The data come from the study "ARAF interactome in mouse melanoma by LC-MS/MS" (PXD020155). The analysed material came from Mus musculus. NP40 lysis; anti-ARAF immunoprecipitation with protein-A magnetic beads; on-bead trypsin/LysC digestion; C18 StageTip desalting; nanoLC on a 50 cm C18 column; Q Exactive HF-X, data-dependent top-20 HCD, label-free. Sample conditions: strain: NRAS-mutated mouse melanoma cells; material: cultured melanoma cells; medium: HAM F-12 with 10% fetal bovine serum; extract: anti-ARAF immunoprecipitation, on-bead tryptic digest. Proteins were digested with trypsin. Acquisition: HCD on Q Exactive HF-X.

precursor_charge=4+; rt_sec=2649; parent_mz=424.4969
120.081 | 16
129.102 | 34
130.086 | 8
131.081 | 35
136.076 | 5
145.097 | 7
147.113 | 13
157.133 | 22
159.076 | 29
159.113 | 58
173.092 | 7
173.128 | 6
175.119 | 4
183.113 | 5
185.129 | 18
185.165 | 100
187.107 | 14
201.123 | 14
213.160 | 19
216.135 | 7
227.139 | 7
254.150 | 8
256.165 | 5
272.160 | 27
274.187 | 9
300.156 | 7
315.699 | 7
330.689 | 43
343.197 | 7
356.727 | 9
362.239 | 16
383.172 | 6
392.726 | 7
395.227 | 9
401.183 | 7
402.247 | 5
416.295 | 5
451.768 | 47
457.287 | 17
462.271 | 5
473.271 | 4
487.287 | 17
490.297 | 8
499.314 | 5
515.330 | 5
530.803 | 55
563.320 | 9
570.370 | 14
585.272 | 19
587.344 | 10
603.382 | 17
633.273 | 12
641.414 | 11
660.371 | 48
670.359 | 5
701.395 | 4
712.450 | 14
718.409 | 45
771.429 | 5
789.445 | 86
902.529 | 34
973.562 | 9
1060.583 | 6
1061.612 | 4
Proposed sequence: QRDANLTALAAIGPRK
ID confidence: 90%
Modified residues: none
Chemical formula: C72H127N25O22
Monoisotopic mass: 1693.9588 Da
Mass error: -0.2 ppm
Explained intensity: 14%
From protein: TATA-box binding protein associated factor 4 (Taf4, E9QAP7)
Residues: 958-973
Identified fragments: 129.102 is y1-H2O; 585.272 is b5; 457.287 is y4; 712.450 is y7; 570.370 is y5; 147.113 is y1; 641.414 is y6; 356.727 is y7^2; 130.086 is y1-NH3; 490.297 is y10-H2O^2; 383.172 is b3-NH3; 499.314 is y10^2
Looks chimeric with: VISALADLQSKK, 3+, precursor 424.92. Ions: 213.160 is b2; 362.239 is y3; 603.382 is y5; 718.409 is y6; 789.445 is y7; 902.529 is y8; 973.562 is y9